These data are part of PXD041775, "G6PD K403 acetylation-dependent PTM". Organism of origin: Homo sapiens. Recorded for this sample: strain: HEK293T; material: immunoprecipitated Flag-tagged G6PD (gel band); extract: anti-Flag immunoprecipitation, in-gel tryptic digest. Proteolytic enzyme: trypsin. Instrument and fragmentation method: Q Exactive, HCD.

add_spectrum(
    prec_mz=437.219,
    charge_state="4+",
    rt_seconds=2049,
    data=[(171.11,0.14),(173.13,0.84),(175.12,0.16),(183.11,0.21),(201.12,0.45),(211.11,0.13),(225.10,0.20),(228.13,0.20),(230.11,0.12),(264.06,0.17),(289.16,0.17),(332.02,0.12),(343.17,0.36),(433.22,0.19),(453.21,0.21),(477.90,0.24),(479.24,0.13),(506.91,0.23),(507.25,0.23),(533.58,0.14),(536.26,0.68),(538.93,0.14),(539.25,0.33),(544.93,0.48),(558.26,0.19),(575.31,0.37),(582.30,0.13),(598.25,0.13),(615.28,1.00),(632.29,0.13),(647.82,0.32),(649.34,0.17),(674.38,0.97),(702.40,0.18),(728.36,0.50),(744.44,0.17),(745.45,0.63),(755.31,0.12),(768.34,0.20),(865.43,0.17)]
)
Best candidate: LNSHMNALHLGSQAN(-nh3)R [55%]; alternatively LNSHMNALHLGSQ(-nh3)ANR [10%]; alternatively something else [35%]
The site of the modification is ambiguous.
Fragment assignments (first sequence): 615.28 [y6], 728.36 [y7], 544.93 [y15+++], 343.17 [y3], 647.82 [y12++], 477.90 [y13+++], 507.25 [y14+++ iso1], 506.91 [y14+++], 228.13 [b2], 768.34 [b7], 433.22 [y8++], 558.26 [y5], 865.43 [y8], 175.12 [y1], 598.25 [y6-NH3], 211.11 [b2-NH3], 582.30 [y11++]